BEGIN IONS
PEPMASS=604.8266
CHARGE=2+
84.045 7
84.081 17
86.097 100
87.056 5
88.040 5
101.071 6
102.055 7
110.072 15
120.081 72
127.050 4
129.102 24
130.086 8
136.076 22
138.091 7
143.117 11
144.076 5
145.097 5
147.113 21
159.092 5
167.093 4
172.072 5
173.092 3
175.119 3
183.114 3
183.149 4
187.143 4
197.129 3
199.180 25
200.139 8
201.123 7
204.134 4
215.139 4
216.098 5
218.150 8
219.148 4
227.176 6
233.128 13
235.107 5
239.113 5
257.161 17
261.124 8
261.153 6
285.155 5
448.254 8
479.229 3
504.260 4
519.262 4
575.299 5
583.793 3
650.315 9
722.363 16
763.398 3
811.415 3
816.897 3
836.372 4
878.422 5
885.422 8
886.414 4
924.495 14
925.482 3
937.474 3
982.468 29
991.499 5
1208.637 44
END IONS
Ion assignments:
| m/z | ion |
|---|---|
| 86.097 | immonium L/I |
| 120.081 | immonium F |
| 982.468 | y8 |
| 199.180 | a2 |
| 129.102 | y1-18 |
| 136.076 | immonium Y |
| 147.113 | y1 |
| 84.081 | immonium K-17 |
| 722.363 | y6 |
| 233.128 | internal PY-28 |
| 885.422 | y7 |
| 130.086 | y1-17 |
| 261.124 | internal PY |
| 227.176 | b2 |
| 261.153 | y2 |
| 159.092 | immonium W |
| 144.076 | internal GN-28 |
| 87.056 | immonium N |
| 172.072 | internal GN |
| 575.299 | y5 |
| 504.260 | y4 |
| 479.229 | internal PYFA |
Proposed peptide: LIPYFAWGNK, almost certain, 99%
Error: -0.3 ppm | Explained intensity: 60% | Protein match: ATP-binding protein (BKM63_19815, A0A1J7CL53) | Position in protein: 654-663 | Organism: Flavobacterium johnsoniae | Observed mass: 1207.639 Da | Stretches of unproven order: W7-G8

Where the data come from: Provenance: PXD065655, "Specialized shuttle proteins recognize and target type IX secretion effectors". Organism of origin: Flavobacterium johnsoniae. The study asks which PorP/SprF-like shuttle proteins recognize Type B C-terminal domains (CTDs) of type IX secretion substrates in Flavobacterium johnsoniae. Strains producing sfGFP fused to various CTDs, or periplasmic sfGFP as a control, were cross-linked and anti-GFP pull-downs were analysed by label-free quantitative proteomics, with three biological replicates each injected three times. Cleaved with trypsin. Source instrument: Q Exactive Plus. Charge deconvolution was applied to those fragments whose charge was readable.